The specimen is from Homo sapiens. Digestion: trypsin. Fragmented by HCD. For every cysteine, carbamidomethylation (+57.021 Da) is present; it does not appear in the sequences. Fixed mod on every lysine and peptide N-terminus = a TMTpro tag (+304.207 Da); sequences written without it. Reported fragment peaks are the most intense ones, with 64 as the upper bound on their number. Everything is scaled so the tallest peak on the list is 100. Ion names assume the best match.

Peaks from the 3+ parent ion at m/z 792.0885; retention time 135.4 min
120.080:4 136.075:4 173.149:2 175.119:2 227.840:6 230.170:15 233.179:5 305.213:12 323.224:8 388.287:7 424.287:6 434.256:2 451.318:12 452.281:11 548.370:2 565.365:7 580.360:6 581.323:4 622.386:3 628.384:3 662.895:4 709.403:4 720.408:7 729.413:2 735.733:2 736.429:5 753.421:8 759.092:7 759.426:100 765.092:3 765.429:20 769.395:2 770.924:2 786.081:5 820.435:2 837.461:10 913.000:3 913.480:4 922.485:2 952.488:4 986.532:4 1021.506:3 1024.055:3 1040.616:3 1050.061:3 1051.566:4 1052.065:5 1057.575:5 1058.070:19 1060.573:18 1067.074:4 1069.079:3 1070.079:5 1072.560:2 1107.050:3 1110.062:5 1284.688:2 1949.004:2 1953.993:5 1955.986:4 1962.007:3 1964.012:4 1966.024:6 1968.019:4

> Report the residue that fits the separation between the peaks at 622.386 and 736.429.
gap=114.043; residue=asparagine (N); residue mass=114.043

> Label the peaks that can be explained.
y1 +K = 451.318, y2 +E = 580.360, y3 +E = 709.403, y4 +Q = 837.461, y5 +D = 952.488, b1 +F = 452.281, b2 +L = 565.365, b3 +G = 622.386, b4 +N = 736.429, b6++ +SK = 628.384, b8++ +S[Phospho]D = 769.395, y4-NH3 = 820.435, y6-H3PO4 = 1021.506, y8-H3PO4++ = 770.924, y11-H3PO4++ = 913.000, b7-H3PO4++ = 662.895, b8-H3PO4++ = 720.408, b11-H3PO4++ = 913.480, a1 = 424.287, precursor-H3PO4+++ = 759.426, precursor-H2O+++ = 786.081, imm(F) = 120.080, whole tag = 305.213

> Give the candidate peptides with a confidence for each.
* FLGNSKS[Phospho]DQEEK (probable, 95%)

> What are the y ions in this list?
y1, y2, y3, y4 and y5.

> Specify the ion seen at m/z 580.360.
The signal at m/z 580.360 corresponds to y2, namely the last 2 residues (EK), charge 1+.

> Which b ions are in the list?
b1, b2, b3, b4, b6 and b8.